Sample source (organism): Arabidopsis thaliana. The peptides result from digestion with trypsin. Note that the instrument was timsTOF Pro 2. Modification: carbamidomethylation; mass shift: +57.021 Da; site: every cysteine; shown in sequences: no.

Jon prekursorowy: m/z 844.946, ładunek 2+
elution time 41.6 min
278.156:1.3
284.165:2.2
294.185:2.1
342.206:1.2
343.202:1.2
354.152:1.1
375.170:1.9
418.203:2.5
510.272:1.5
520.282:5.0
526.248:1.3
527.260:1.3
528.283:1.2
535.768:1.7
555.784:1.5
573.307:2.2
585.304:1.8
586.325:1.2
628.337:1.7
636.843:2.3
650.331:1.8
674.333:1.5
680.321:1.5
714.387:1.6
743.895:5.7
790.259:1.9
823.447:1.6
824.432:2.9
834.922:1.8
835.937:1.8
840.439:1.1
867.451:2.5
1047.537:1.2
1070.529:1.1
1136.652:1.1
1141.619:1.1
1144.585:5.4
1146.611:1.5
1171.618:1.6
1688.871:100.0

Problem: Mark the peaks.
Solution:
| m/z | ion |
|---|---|
| 278.156 | y2 +MK |
| 520.282 | y4 +IE |
| 1047.537 | y9 |
| 1144.585 | y10 +P |
| 636.843 | y11^2 +K |
| 743.895 | y13^2 +VD |
| 1070.529 | b10 |
| 535.768 | b10^2 |
| 585.304 | b11^2 +V |
| 628.337 | y11-NH3^2 |
| 284.165 | b3-H2O |
| 527.260 | b10-NH3^2 |
| 835.937 | prec-H2O^2 |
| 1688.871 | prec |

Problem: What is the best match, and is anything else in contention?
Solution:
1. TTVDKPEDAIVIEMK | 0.99

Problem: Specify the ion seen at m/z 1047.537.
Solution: m/z 1047.537: y9, the last 9 residues (EDAIVIEMK), charge 1+.

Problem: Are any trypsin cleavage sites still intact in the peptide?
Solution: No missed sites.

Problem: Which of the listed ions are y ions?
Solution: y2, y4, y9, y10, y11 and y13.